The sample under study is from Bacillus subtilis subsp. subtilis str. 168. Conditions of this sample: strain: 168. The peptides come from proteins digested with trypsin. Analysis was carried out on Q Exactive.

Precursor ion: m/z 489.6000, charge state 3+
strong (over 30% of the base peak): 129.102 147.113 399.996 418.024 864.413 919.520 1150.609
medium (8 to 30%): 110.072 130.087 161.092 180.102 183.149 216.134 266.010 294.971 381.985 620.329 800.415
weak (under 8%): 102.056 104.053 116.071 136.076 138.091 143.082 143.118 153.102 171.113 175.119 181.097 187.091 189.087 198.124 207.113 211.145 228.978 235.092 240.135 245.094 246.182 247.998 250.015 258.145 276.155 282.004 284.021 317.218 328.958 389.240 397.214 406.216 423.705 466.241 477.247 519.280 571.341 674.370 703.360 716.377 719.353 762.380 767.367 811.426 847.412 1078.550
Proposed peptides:
#1 TSKPLEHVADIEK | 99%
PTMs: none
Chemical formula: C64H107N17O22
Error: +0.3 ppm
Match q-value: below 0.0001
Protein match: Uncharacterized HTH-type transcriptional regulator YsmB (ysmB, P97247)
Observed mass: 1465.778 Da
Residues whose order the peaks leave open: T1-S2, P4-E6, V8-D10
Peaks accounted for:
m/z 102.056: imm. E
m/z 110.072: imm. H
m/z 129.102: y_1-H2O
m/z 130.087: y_1-NH3
m/z 147.113: y_1
m/z 161.092: a_2
m/z 189.087: b_2
m/z 258.145: y_2-H2O
m/z 276.155: y_2
m/z 389.240: y_3
m/z 397.214: b_7^2+
m/z 406.216: y_7^2+
m/z 477.247: internal PLEH
m/z 674.370: y_6
m/z 811.426: y_7
m/z 1078.550: b_10
m/z 1150.609: y_10